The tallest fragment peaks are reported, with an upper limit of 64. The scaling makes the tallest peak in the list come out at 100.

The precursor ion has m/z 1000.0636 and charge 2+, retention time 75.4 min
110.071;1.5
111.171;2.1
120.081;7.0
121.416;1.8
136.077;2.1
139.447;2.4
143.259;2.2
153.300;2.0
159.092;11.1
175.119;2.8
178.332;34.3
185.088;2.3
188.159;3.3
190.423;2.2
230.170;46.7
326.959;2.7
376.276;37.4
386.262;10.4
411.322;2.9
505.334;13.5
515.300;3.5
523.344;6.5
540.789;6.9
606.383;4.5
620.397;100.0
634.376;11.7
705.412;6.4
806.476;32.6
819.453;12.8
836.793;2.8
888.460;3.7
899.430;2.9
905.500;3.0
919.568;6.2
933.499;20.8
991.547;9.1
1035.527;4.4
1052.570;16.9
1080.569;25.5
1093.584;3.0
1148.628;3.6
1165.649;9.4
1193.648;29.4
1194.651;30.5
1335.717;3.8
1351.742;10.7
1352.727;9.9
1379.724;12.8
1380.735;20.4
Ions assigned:
m/z 376.276: y1 +K[+229.1629]
m/z 523.344: y2 +F
m/z 620.397: y3 +P
m/z 806.476: y4 +W
m/z 919.568: y5 +L
m/z 505.334: b2 +FK[+229.1629]
m/z 634.376: b3 +E
m/z 705.412: b4 +A
m/z 819.453: b5 +N
m/z 933.499: b6 +N
m/z 1080.569: b7 +F
m/z 540.789: b7 2+
m/z 1193.648: b8 +L
m/z 1379.724: b9 +W
m/z 606.383: a3
m/z 905.500: a6
m/z 1052.570: a7
m/z 1165.649: a8
m/z 1351.742: a9
m/z 991.547: precursor-NH3 2+
m/z 120.081: imm(F)
m/z 159.092: imm(W)
m/z 230.170: intact tag
m/z 1194.651: b8 iso1
m/z 1380.735: b9 iso1
Peptide: FK[+229.1629]EANNFLWPFK[+229.1629] (prob. 99%)
Monoisotopic mass: 1998.1133 Da
Bonds covered: 10 of 11
From protein: Large ribosomal subunit protein uL30 (RPL7, P18124)
Protein's organism: Homo sapiens
Order not fixed by the main ion series: F1-K2

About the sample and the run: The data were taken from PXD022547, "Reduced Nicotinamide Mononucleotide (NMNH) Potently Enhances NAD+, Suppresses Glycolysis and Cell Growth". Sample origin: Homo sapiens. For digestion, trypsin was used. Acquisition: HCD on Orbitrap Fusion Lumos.